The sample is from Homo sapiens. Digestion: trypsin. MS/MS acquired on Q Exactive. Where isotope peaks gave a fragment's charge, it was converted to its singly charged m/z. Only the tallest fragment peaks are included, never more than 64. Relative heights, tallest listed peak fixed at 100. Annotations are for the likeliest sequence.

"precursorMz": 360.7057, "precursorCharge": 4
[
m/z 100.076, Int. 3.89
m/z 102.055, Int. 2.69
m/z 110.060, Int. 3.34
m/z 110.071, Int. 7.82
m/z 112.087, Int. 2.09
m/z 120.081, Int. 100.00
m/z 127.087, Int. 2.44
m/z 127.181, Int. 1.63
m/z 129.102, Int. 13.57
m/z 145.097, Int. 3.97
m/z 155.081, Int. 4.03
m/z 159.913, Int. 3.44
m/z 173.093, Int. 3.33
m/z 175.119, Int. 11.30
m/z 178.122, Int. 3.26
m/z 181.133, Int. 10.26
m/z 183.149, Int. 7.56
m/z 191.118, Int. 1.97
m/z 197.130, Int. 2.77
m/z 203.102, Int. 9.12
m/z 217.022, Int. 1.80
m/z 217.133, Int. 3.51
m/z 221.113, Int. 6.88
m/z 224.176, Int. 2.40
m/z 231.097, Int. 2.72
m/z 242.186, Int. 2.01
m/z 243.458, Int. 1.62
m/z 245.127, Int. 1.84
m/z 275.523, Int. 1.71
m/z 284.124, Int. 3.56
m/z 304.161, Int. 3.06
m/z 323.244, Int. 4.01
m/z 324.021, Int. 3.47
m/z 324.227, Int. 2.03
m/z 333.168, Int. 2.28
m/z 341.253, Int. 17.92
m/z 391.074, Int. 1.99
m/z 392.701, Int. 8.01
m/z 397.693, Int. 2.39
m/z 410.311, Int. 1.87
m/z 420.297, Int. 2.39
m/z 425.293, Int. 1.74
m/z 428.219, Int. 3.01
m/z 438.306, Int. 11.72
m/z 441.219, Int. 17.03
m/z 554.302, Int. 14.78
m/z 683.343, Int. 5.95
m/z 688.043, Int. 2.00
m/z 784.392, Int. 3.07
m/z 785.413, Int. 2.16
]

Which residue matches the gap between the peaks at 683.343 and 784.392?
The gap is 101.049, which matches threonine (T), residue mass 101.048.

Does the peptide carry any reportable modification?
Negative.

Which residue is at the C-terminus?
That is arginine (R).

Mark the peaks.
102.055 imm. E
110.071 imm. H
112.087 imm. R-NH3
120.081 imm. F
145.097 internal AT-CO
155.081 internal AT-H2O
173.093 internal AT
175.119 y(1)+
197.130 internal VP
203.102 internal TE-CO
217.133 internal PF-CO
221.113 y(3)++
224.176 b(2)-H2O+
231.097 internal TE
242.186 b(2)+
245.127 internal PF
304.161 y(2)+
323.244 b(3)-H2O+
324.227 b(3)-NH3+
333.168 y(5)-H2O++
341.253 b(3)+
392.701 y(6)++
410.311 a(4)+
420.297 b(4)-H2O+
428.219 y(7)++
438.306 b(4)+
441.219 y(3)+
554.302 y(4)+
683.343 y(5)+
784.392 y(6)+

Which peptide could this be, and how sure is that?
1. KLVPFATELHER: 99%

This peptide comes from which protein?
Apolipoprotein A-IV (APOA4, P06727), residues 79 to 90.

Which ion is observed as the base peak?
m/z: 120.081 | Ion: imm. F | Description: the immonium ion of phenylalanine

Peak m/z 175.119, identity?
m/z 175.119 is y(1)+: the last residue (R), charge 1+.